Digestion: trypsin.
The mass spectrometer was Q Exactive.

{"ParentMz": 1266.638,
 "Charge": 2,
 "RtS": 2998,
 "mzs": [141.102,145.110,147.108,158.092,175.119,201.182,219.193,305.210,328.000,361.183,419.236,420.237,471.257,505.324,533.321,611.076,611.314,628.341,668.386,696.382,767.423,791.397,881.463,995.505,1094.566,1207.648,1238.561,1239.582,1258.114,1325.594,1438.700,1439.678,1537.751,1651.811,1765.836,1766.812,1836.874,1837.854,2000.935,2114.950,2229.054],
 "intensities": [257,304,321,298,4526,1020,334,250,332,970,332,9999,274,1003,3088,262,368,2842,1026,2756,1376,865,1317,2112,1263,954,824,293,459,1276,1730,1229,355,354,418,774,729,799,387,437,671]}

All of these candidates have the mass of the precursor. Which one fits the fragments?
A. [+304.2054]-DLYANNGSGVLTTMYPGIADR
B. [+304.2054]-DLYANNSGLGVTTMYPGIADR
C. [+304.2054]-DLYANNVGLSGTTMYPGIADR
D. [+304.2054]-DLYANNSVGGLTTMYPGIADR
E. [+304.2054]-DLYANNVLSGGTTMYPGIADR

E fits best.

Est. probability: 0.99
Peaks accounted for: {"y1-NH3": 158.09, "y1": 175.12, "tag ion": 305.21, "y3": 361.18, "b1": 420.24, "a2": 505.32, "b2": 533.32, "y6-NH3": 611.31, "y6": 628.34, "a3": 668.39, "b3": 696.38, "b4": 767.42, "y7": 791.40, "b5": 881.46, "b6": 995.51, "b7": 1094.57, "b8": 1207.65, "y12": 1238.56, "p-NH3++": 1258.11, "y13": 1325.59, "y14": 1438.70, "y15": 1537.75, "y16": 1651.81, "y17": 1765.84, "y18": 1836.87}